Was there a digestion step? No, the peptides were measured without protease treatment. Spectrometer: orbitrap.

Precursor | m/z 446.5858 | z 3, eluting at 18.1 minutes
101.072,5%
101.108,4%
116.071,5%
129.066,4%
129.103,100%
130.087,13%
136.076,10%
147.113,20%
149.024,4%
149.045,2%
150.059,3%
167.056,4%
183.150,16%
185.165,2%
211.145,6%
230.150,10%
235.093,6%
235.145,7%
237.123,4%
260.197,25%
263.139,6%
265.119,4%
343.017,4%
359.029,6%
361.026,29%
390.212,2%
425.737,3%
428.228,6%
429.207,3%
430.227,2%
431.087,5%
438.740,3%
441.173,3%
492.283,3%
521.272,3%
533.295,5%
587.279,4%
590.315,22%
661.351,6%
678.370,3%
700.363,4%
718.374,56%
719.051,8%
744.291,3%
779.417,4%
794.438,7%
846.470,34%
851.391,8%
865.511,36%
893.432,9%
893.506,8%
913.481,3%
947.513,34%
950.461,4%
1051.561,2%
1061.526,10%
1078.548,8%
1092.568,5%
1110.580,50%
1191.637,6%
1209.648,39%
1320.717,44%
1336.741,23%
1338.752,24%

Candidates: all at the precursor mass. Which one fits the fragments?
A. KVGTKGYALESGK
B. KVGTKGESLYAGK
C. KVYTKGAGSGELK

It is C, KVYTKGAGSGELK.

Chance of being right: 99%
Fragment matches: 101.072: internal-GA-CO, 101.108: a1, 129.066: internal-GA, 129.103: y1-H2O, 130.087: y1-NH3, 136.076: imm. Y, 147.113: y1, 211.145: b2-NH3, 230.150: internal-TK, 235.145: internal-VY-CO, 237.123: internal-YT-CO, 260.197: y2, 263.139: internal-VY, 265.119: internal-YT, 492.283: b4, 533.295: y5, 590.315: y6, 661.351: y7, 700.363: y8-H2O, 718.374: y8, 846.470: y9, 947.513: y10, 1061.526: b11-NH3, 1078.548: b11, 1092.568: y11-H2O, 1110.580: y11, 1191.637: b12, 1209.648: y12